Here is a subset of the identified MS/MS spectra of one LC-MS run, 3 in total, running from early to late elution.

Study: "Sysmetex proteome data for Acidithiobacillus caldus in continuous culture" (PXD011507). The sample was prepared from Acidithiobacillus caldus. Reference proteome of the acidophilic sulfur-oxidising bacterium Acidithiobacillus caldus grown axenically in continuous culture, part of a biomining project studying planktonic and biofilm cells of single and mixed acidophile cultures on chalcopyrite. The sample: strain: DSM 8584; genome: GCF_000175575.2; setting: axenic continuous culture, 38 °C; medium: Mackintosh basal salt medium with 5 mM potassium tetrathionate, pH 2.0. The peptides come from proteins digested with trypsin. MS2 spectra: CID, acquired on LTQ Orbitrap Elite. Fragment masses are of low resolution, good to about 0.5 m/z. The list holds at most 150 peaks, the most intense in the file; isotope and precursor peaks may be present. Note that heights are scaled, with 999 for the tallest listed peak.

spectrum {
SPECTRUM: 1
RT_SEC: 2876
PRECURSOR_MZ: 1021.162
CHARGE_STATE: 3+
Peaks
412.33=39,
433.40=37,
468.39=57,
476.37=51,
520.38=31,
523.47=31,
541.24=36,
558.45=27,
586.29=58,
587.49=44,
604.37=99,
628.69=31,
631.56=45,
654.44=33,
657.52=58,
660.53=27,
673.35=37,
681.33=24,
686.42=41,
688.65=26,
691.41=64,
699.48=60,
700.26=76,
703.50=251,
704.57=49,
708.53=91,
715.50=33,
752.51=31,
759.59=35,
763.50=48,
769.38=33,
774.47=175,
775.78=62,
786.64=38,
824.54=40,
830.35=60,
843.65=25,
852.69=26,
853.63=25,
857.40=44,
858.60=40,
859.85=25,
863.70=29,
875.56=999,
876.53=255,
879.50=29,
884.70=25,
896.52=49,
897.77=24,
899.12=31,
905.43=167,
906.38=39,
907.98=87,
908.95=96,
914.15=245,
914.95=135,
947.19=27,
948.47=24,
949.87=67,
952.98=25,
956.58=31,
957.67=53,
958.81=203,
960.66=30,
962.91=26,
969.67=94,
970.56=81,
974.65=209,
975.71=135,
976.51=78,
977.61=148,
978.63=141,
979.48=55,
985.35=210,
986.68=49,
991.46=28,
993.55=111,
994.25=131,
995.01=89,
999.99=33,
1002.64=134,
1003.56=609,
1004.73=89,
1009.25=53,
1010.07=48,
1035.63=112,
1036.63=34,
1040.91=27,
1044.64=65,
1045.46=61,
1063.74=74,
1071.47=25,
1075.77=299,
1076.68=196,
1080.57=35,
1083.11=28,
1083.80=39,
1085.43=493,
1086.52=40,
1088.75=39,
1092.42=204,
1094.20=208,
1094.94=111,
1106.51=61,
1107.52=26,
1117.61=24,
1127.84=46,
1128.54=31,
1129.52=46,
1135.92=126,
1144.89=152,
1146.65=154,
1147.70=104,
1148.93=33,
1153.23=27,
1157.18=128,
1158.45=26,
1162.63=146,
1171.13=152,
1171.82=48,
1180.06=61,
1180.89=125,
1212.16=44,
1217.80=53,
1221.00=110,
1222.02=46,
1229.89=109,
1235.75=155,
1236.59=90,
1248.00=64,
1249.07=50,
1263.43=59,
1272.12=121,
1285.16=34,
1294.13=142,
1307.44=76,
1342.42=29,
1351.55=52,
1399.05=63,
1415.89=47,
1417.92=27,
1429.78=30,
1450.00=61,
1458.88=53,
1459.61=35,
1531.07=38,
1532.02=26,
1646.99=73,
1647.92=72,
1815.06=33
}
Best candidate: GFDEATEEGGIEPAKDPATATVTAVQNNTK
Confidence: 99%
Could also be: none close
Modifications: none
Formula: C129H205N35O51
Monoisotopic mass: 3060.4524 Da
Bonds covered: 17 of 29
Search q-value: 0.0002
Annotation: 476.37 is y4, 520.38 is b5, 604.37 is y5, 686.42 is y6-NH3, 703.50 is y6, 704.57 is y6 M+1, 708.53 is y14^2, 774.47 is y7, 875.56 is y8, 876.53 is y8 M+1, 879.50 is b8, 907.98 is b18^2, 914.15 is y18^2, 956.58 is y9-H2O, 958.81 is b19^2, 969.67 is y19-H2O^2, 974.65 is y9, 975.71 is y9 M+1, 993.55 is b10, 994.25 is b20^2, 1002.64 is y29^3, 1063.74 is y21^2, 1075.77 is y10, 1076.68 is y10 M+1, 1085.43 is b22-H2O^2, 1092.42 is y22^2, 1094.20 is b22^2, 1106.51 is b11, 1107.52 is b11 M+1, 1144.89 is b23^2, 1146.65 is y11, 1147.70 is y11 M+1, 1171.13 is b24-H2O^2, 1229.89 is b25^2, 1235.75 is b12, 1236.59 is b12 M+1, 1272.12 is y25^2, 1415.89 is y14

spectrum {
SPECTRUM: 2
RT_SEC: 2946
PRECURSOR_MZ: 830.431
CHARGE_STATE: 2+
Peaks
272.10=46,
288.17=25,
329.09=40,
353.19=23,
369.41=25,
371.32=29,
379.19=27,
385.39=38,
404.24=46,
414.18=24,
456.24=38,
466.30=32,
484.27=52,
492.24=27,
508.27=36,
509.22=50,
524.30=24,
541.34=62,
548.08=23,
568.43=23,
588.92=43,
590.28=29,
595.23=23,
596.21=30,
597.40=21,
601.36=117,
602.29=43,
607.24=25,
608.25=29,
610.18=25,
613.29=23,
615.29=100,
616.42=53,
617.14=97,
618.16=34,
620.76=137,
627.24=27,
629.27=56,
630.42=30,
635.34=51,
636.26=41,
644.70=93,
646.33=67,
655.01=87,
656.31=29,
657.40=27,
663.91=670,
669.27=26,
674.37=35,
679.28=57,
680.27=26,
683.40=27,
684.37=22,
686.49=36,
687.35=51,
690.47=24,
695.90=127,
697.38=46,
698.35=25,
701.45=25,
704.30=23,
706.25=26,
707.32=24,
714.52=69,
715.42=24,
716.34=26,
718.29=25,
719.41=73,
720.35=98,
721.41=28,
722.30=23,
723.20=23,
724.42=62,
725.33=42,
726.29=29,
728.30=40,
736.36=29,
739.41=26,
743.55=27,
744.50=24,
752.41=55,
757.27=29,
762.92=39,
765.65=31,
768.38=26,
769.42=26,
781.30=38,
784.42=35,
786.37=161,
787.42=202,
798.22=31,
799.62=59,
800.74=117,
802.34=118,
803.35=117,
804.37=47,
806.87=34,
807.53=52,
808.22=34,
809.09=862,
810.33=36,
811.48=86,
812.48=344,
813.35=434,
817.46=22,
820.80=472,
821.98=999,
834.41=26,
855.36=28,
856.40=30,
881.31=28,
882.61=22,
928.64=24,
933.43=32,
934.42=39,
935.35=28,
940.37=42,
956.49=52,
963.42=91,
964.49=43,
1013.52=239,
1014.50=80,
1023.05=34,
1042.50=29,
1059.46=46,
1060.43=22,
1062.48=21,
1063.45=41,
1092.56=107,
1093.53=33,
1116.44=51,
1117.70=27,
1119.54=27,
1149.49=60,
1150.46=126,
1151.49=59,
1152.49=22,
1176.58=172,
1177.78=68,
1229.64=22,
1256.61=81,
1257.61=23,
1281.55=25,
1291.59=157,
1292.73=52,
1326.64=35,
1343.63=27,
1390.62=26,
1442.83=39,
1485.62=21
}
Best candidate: VGIVDYGMGNLHSVAK
Confidence: 99%
Could also be: none close
Modifications: none
Formula: C73H118N20O22S
Monoisotopic mass: 1658.8450 Da
Bonds covered: 10 of 15
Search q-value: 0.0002
Annotation: 404.24 is y4, 456.24 is a5, 466.30 is b5-H2O, 484.27 is b5, 541.34 is y5, 695.90 is y13^2, 704.30 is b7, 768.38 is y7, 817.46 is b8-H2O, 956.49 is y9, 1013.52 is y10, 1014.50 is y10 M+1, 1119.54 is b11, 1176.58 is y11, 1177.78 is y11 M+1, 1256.61 is b12, 1257.61 is b12 M+1, 1291.59 is y12, 1292.73 is y12 M+1, 1326.64 is b13-NH3, 1343.63 is b13, 1390.62 is y13, 1442.83 is b14

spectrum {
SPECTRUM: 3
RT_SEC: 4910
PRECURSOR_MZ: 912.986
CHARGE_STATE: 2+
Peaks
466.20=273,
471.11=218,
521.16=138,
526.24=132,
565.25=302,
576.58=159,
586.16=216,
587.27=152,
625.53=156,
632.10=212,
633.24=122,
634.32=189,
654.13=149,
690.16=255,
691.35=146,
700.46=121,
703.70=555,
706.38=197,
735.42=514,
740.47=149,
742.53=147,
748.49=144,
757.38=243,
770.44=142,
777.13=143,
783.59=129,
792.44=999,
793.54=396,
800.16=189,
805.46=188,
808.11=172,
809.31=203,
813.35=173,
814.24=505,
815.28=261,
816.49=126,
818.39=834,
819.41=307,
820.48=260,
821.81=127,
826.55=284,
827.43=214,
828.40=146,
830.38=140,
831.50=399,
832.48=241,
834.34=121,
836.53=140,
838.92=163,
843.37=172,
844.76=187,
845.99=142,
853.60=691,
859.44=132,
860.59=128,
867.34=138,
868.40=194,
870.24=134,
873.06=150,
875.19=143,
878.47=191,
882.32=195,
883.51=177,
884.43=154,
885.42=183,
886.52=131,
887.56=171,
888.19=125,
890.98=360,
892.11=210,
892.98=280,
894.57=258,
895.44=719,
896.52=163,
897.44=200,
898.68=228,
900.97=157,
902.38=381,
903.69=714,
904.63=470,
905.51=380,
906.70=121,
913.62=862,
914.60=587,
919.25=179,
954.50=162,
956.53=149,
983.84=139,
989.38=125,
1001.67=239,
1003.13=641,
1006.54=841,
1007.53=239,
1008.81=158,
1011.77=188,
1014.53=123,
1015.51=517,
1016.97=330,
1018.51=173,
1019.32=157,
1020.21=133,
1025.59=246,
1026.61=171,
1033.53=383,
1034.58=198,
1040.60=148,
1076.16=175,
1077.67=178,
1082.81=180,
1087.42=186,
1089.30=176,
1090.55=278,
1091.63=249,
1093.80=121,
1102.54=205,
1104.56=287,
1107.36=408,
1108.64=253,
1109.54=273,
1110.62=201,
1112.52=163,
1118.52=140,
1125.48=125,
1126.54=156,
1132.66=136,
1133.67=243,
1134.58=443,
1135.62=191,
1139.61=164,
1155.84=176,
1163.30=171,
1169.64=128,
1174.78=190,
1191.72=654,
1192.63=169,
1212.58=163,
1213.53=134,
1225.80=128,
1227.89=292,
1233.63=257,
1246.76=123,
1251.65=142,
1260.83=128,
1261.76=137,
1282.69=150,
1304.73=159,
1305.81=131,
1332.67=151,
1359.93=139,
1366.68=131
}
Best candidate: DLEYLGGATLGGIVYGAR
Confidence: 99%
Could also be: none close
Modifications: none
Formula: C82H129N21O26
Monoisotopic mass: 1823.9418 Da
Bonds covered: 10 of 17
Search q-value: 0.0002
Annotation: 466.20 is y4, 521.16 is b4, 565.25 is y5, 634.32 is b5, 691.35 is b6, 735.42 is y7, 792.44 is y8, 793.54 is y8 M+1, 902.38 is b9-H2O, 903.69 is p-H2O^2, 905.51 is y9, 906.70 is y9 M+1, 1006.54 is y10, 1007.53 is y10 M+1, 1015.51 is b10-H2O, 1033.53 is b10, 1034.58 is b10 M+1, 1077.67 is y11, 1090.55 is b11, 1134.58 is y12, 1135.62 is y12 M+1, 1191.72 is y13, 1192.63 is y13 M+1, 1304.73 is y14, 1305.81 is y14 M+1